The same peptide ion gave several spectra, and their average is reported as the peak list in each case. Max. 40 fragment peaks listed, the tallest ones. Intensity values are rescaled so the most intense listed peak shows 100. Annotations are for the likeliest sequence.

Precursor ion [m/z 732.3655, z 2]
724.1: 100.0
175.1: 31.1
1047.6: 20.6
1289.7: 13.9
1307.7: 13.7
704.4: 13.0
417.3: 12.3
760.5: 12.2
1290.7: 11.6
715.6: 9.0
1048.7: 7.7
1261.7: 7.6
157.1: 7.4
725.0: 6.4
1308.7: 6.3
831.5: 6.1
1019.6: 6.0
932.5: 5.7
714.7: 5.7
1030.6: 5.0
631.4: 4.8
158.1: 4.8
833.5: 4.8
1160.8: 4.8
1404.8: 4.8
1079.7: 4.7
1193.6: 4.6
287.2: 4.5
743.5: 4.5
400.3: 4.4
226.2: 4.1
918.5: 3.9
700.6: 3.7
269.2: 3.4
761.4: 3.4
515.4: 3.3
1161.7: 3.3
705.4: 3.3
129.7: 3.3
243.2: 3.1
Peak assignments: 175.1: y1+, 243.2: a2+, 287.2: y2-NH3+, 400.3: y3-NH3+, 417.3: y3+, 515.4: b4-NH3+, 631.4: b5+, 704.4: y6+, 705.4: y6+ iso1, 743.5: b6-NH3+, 760.5: b6+, 761.4: b6+ iso1, 831.5: b7+, 833.5: y7+, 918.5: b8+, 932.5: y8+, 1019.6: a9+, 1030.6: b9-NH3+, 1047.6: b9+, 1048.7: b9+ iso1, 1079.7: y9+, 1160.8: b10+, 1161.7: b10+ iso1, 1193.6: y10+, 1261.7: a11+, 1289.7: b11+, 1307.7: y11+, 1308.7: y11+ iso1
Possible identities:
1. RNNFVEASELER: 99%
Formula: C61H98N20O22 | Explained intensity: 57% | Backbone bonds with an ion: 11 of 11 | Residues whose order the peaks leave open: none

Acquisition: Organism of origin: Zea mays. Precursors were fragmented using HCD. Fragment masses are of low resolution, good to about 0.5 m/z.